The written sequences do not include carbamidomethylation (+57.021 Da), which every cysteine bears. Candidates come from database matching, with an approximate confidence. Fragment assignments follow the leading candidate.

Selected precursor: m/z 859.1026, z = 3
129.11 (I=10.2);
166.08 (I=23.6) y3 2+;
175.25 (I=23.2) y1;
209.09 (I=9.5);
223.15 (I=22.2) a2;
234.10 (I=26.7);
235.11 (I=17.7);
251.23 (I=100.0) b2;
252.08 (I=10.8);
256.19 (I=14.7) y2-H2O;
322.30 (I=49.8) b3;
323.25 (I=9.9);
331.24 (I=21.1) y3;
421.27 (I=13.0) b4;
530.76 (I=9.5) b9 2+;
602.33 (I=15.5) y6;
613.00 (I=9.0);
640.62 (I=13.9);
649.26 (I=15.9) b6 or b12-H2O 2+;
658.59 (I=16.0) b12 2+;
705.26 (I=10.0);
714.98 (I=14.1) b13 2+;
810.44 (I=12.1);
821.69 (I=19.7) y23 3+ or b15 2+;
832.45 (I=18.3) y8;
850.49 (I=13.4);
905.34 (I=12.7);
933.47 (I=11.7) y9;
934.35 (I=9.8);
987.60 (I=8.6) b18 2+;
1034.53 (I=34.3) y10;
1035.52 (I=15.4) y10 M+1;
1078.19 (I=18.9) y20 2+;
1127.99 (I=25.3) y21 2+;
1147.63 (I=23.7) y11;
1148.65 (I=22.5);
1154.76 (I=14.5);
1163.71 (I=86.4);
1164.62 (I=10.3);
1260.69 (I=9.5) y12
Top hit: LHAVLDNCHPSAILTTTEAAEGVR - high
Chemical formula: C109H179N33O37S | Mass error: -0.0 ppm | Matched intensity: 64% | Bonds covered: 12 of 23 | Protein's organism: Mycolicibacterium smegmatis | Measured neutral mass: 2574.286 Da

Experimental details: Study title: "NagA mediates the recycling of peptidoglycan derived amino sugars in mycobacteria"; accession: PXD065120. Sample from Mycolicibacterium smegmatis. Sample details: material: whole cells; medium: Middlebrook 7H9; time: mid-exponential phase (OD600 0.8); genotype: wild type. The proteins underwent trypsin digestion. The data come from Orbitrap Fusion. MS2 resolution: low (0.5 m/z tolerance).